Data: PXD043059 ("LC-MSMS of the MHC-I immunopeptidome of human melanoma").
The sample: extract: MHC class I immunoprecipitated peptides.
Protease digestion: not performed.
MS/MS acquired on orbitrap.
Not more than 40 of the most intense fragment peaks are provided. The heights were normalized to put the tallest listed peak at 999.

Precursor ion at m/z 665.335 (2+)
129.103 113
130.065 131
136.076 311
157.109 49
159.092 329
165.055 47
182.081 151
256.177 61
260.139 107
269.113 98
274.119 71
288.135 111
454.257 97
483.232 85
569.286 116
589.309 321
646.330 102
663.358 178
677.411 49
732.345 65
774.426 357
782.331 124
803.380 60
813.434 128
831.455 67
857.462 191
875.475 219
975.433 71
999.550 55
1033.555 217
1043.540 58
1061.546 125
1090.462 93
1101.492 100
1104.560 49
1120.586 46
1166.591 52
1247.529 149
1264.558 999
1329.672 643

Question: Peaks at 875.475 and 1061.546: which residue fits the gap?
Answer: That is a gap of 186.071, so it matches tryptophan (W) (residue mass 186.079).

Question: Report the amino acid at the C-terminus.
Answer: Tyrosine, written Y.

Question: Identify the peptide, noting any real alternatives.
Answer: RVFADGKTWSY
Confidence: 0.99

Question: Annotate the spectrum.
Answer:
* 182.08 = y1
* 269.11 = y2
* 256.18 = b2
* 589.31 = b5
* 646.33 = b6
* 774.43 = b7
* 875.48 = b8
* 1061.55 = b9
* 857.46 = b8-H2O
* 1043.54 = b9-H2O
* 1033.56 = a9
* 136.08 = immonium Y
* 159.09 = immonium W

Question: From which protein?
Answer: Teneurin-3 (TENM3, Q9P273), residues 1852 to 1862.

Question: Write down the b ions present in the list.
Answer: b2, b5, b6, b7, b8 and b9.

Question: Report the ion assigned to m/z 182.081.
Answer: m/z 182.081 is labelled y1, which refers to the last residue (Y), charge 1+.

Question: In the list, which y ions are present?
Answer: y1 and y2.